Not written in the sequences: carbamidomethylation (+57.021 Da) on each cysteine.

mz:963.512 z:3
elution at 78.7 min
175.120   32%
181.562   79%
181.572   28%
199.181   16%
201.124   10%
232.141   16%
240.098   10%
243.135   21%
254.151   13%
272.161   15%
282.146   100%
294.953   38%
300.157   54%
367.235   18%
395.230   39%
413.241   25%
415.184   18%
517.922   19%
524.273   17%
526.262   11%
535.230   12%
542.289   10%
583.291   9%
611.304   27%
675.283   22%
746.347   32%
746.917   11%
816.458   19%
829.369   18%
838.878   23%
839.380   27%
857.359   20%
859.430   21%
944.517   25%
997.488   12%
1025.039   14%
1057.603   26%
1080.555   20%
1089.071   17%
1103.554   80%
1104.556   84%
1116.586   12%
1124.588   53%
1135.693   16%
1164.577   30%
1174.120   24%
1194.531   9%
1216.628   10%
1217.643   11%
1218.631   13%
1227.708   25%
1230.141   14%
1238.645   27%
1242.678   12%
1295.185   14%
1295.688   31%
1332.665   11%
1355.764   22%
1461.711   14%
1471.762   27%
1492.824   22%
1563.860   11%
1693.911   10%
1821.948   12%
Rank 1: EK(ac)LEVAQNLEEAHQK(ac)IQGLQETIR, 90%
Modifications: acetylation on K2 and acetylation on K15; Matched intensity: 45%; Bond coverage: 15 of 23; Protein's organism: Saccharomyces cerevisiae; Measured neutral mass: 2887.514 Da; Residues whose order the peaks leave open: E1-K2, N8-L9, G18-I23
What each peak is: y1 = 175.120 | int(LE) = 243.135 | a2 = 272.161 | b2-H2O = 282.146 | b2 = 300.157 | b3-H2O = 395.230 | b3 = 413.241 | b4-H2O = 524.273 | y12++ = 746.917 | y7 = 816.458 | y8 = 944.517 | y17++ = 1025.039 | y9 = 1057.603 | y18-NH3++ = 1080.555 | y18++ = 1089.071 | y19++ = 1124.588 | y20++ = 1174.120 | y10 = 1227.708 | y21-NH3++ = 1230.141 | y21++ = 1238.645 | y22++ = 1295.185 | y22++ 13C = 1295.688 | y11 = 1355.764 | y12 = 1492.824 | y13 = 1563.860 | y15 = 1821.948

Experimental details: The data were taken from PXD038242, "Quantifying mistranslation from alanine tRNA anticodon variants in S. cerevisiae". The sample comes from Saccharomyces cerevisiae. Experimental condition: material: cells; medium: medium lacking leucine and uracil. The enzyme used for digestion was trypsin. The measurements used Orbitrap Eclipse as the mass spectrometer and HCD for fragmentation.